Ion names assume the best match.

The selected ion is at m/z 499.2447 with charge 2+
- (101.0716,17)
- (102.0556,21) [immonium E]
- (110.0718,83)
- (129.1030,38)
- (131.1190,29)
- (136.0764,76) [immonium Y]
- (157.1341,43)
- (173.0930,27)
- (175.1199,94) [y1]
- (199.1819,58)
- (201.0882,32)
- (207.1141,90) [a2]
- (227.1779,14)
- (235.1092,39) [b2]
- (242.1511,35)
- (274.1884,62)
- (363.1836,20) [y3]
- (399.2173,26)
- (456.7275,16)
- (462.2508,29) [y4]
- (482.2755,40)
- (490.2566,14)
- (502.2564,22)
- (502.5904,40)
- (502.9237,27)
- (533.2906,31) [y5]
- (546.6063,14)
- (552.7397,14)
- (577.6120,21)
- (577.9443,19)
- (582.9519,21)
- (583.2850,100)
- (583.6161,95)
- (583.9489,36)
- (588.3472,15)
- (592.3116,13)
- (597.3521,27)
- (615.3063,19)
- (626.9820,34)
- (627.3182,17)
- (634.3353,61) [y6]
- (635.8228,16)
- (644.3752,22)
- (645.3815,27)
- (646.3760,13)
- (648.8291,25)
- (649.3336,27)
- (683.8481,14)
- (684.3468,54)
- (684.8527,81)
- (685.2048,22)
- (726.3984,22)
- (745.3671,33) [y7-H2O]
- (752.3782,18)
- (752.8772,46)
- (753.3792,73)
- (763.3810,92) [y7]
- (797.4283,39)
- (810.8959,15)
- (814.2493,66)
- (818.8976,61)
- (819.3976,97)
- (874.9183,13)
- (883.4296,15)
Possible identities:
#1 AYETAVGMR (confidence 99%)
Formula: C42H68N12O14S; Calculated mass: 996.4699 Da; Backbone bonds with an ion: 6 of 8; Protein: S-adenosylmethionine:tRNA ribosyltransferase-isomerase (queA, A0A8S0WG88); Taxon: Acididesulfobacillus acetoxydans; Precursor neutral mass: 996.475 Da; Order not shown by the fragments: A1-Y2, G7-M8

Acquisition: Species: Acididesulfobacillus acetoxydans. Cleavage enzyme: trypsin. Instrument: Orbitrap Exploris 480 (fragmentation by HCD).